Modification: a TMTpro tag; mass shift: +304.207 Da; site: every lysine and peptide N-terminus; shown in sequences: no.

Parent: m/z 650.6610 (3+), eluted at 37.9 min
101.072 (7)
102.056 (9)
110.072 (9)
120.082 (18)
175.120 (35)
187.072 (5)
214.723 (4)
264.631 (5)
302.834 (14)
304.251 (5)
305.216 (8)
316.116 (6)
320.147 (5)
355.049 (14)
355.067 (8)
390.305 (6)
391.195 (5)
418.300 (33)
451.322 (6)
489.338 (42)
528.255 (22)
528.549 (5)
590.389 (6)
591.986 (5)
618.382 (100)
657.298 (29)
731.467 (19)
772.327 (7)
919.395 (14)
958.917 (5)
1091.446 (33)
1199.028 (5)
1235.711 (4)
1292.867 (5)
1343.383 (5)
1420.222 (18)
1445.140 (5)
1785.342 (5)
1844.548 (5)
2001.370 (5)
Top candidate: LAELQGDFDEHTDR
Assignment confidence: very strong
Elemental formula: C77[13C]7H129N21[15N]2O30; Theoretical neutral mass: 1948.9451 Da; Error: +8.2 ppm; Explained intensity: 76%; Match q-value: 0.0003; Protein match: Isoform 2 of Inhibitor of nuclear factor kappa-B kinase-interacting protein (Ikbip, Q9DBZ1-2); Location: 243-256; Measured neutral mass: 1948.961 Da
Peak labels: 101.07 imm. Q | 102.06 imm. E | 110.07 imm. H | 120.08 imm. F | 175.12 y1 | 264.63 y4++ | 305.22 whole tag | 320.15 y5-H2O++ | 390.31 a1 | 391.20 y3 | 418.30 b1 | 489.34 b2 | 528.26 y4 | 590.39 a3 | 618.38 b3 | 657.30 y5 | 731.47 b4 | 772.33 y6 | 919.40 y7 | 1091.45 y9

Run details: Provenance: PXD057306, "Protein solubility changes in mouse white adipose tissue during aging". Sample: Mus musculus. Sample conditions: run type: fraction series; material: white adipose tissue; fraction: basic pH reverse phase fraction 19. enzyme=trypsin. Mass spectrometer: Q Exactive HF. Fragmentation method: HCD.